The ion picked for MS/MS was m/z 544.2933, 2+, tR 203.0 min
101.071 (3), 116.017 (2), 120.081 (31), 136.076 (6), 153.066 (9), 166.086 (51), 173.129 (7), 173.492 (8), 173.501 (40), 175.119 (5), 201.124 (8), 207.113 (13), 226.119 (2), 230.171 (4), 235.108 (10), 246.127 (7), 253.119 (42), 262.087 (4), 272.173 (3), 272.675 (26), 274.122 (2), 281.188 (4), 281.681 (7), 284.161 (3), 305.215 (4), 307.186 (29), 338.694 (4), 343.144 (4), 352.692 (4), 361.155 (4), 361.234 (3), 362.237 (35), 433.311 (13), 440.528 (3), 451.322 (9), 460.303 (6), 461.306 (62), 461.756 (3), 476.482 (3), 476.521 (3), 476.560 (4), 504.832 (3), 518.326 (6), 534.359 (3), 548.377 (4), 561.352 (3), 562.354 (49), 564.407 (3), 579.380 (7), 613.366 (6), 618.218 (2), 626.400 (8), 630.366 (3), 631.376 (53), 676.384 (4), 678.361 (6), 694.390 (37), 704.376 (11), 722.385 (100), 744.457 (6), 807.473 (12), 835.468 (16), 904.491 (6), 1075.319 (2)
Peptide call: (tmtpro)-GVTC(cam)LSF
P(correct): 99%
Modified residues: a TMTpro tag on the N-terminus and carbamidomethylation on C4
Calculated monoisotopic mass: 1086.5704 Da
Explained intensity: 62%
Bonds covered: 6 of 6
Organism: Mus musculus
Residues whose order the peaks leave open: none
What each peak is: {"166.086": "y1 +F", "253.119": "y2 +S", "362.237": "b1 +(tmtpro)-G", "461.306": "b2 +V", "562.354": "b3 +T", "722.385": "b4 +C(cam)", "835.468": "b5 +L", "235.108": "y2-H2O", "704.376": "b4-H2O", "904.491": "b6-H2O", "433.311": "a2", "534.359": "a3", "694.390": "a4", "807.473": "a5", "173.129": "VT-CO internal", "201.124": "VT internal", "246.127": "C(cam)L-CO internal", "262.087": "TC(cam) internal", "274.122": "C(cam)L internal", "343.144": "VTC(cam)-H2O internal", "361.155": "VTC(cam) internal", "120.081": "imm(F)", "305.215": "cleaved tag"}

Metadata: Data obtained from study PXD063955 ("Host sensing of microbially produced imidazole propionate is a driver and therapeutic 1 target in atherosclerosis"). The origin of the sample is Mus musculus. Protease: trypsin. Setup: Orbitrap Fusion, HCD.